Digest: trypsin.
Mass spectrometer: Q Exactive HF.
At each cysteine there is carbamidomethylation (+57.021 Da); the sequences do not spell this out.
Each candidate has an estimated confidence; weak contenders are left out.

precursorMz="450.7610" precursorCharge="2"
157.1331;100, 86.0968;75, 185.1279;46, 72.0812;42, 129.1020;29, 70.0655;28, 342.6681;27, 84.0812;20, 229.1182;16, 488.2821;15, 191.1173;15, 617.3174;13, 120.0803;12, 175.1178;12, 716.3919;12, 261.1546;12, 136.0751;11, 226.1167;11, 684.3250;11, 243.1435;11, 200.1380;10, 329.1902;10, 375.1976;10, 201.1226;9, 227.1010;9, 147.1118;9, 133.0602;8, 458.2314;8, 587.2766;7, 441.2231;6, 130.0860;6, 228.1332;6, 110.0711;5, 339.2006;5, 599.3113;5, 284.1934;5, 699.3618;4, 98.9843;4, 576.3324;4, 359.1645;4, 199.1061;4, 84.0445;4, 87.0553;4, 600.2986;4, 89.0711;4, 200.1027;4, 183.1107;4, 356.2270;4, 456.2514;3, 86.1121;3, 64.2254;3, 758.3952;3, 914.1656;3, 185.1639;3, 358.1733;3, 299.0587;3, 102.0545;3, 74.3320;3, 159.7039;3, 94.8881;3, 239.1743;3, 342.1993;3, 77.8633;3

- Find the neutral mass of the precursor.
  With 1.00728 as the proton mass, (m/z − 1.00728) × 2 = 899.507 Da.

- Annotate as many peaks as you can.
  133.0602 y1
261.1546 y2
375.1976 y3
488.2821 y4
617.3174 y5
716.3919 y6
185.1279 b2
284.1934 b3
243.1435 y2-18
358.1733 y3-17
599.3113 y5-18
600.2986 y5-17
699.3618 y6-17
157.1331 a2
200.1380 internal LN-28
201.1226 internal VE-28
228.1332 internal LN
229.1182 internal VE
342.1993 internal IVE
356.2270 internal LNK
72.0812 immonium V
84.0445 immonium E-18
84.0812 immonium K-17
86.0968 immonium L/I
87.0553 immonium N
102.0545 immonium E

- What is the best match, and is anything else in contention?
  #1 AIVELNKN	99%

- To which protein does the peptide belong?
  UDP-N-acetylmuramoyl-L-alanyl-D-glutamate--2,6-diaminopimelate ligase (murE, A0ABN3Z842), residues 483 to 490.